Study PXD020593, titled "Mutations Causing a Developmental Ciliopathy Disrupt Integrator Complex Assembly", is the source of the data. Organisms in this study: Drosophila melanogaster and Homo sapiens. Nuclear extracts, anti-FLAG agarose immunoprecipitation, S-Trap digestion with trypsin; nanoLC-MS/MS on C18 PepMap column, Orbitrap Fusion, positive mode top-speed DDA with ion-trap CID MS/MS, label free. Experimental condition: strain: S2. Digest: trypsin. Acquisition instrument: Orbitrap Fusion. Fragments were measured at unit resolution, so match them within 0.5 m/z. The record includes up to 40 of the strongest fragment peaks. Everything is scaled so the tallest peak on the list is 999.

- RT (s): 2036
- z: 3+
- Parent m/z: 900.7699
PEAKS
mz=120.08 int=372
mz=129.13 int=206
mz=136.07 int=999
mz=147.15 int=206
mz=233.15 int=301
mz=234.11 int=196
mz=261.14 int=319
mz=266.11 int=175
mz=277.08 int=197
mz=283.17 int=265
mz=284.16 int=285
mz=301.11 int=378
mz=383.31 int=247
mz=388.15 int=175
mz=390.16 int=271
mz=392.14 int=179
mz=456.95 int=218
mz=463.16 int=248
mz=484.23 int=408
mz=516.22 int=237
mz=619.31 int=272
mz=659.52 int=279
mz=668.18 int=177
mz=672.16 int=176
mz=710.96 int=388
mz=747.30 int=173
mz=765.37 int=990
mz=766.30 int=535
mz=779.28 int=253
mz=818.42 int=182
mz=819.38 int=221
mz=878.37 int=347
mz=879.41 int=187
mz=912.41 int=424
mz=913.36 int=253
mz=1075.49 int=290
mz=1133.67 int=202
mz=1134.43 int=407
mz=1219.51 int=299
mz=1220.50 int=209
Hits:
1) N(deam)GQSQGVAFEDIYAGSYFPAISIHK (confidence 95%)
Molecular formula: C123H178N30O39
Calculated monoisotopic mass: 2699.2867 Da
Precursor mass error: +0.4 ppm
Matched intensity: 63%
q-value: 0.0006
Protein: Set1/Ash2 histone methyltransferase complex subunit ASH2 (ash2, Q94545)
Stretches of unproven order: N1-Q3, G6-V7, A8-D11, I12-A14, G15-S16, P19-I21, S22-I23
What each peak is:
  136.07 immonium Y
  765.37 y7
  766.30 y7+i
  912.41 y8
  484.23 y4
  1134.43 b11
  301.11 b3
  120.08 immonium F
  1219.51 y11
  1075.49 y9
  284.16 y2
  913.36 y8+i
  383.31 y7²⁺
  516.22 b5
  456.95 y8²⁺
  1220.50 y11+i
  129.13 y1-H2O
  147.15 y1
  672.16 b7
  388.15 b4
  266.11 y2-H2O
  747.30 y7-H2O